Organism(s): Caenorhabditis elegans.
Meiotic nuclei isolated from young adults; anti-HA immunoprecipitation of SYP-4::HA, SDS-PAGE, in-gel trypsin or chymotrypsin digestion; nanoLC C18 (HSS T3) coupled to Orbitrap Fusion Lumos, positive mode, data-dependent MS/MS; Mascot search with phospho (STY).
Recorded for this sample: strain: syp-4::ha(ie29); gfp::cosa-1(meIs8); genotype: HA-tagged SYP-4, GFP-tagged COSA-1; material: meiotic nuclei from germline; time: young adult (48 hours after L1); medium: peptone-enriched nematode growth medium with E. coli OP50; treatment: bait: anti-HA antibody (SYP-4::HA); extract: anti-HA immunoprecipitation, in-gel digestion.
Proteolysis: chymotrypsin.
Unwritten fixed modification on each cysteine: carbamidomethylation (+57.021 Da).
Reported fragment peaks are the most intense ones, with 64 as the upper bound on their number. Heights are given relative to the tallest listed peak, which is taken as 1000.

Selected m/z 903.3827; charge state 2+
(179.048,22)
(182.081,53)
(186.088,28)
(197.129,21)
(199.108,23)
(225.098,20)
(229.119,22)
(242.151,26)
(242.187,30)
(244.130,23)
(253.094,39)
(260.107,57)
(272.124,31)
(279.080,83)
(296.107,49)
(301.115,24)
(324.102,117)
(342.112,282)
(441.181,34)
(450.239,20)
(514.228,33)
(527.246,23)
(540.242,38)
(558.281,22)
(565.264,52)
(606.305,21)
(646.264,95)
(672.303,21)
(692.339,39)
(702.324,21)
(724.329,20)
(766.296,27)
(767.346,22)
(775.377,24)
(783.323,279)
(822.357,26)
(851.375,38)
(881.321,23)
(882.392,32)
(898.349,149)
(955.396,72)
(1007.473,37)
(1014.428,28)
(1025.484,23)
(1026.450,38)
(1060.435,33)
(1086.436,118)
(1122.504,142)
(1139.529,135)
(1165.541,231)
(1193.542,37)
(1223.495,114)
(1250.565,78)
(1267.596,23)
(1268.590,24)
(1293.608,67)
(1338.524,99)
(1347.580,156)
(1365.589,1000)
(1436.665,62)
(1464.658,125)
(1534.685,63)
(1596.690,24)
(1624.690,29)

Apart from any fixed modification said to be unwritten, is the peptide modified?
Yes. Present: cyclisation to pyroglutamate on the N-terminus.

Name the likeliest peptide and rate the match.
[Gln->pyro-Glu]-QDLKDHMRDAGDVCY
Confidence: 0.99

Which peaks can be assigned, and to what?
182.081,y1+
225.098,internal-DH-CO
229.119,internal-DL
242.187,internal-LK
244.130,internal-KD
253.094,internal-DH
260.107,internal-VC
272.124,internal-GDV
324.102,y2-H2O+
342.112,y2+
441.181,y3+
450.239,b4-H2O+
565.264,b5-H2O+
702.324,b6-H2O+
851.375,b7+
955.396,y8+
1007.473,b8+
1086.436,y9+
1122.504,b9+
1165.541,a10+
1193.542,b10+
1223.495,y10+
1250.565,b11+
1338.524,y11+
1347.580,b12-H2O+
1365.589,b12+
1436.665,a13+
1464.658,b13+
1596.690,a14+
1624.690,b14+

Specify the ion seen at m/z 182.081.
m/z 182.081 is y1+: the last residue (Y), charge 1+.

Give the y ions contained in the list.
y1, y2, y3, y8, y9, y10 and y11.

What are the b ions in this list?
b7, b8, b9, b10, b11, b12, b13 and b14.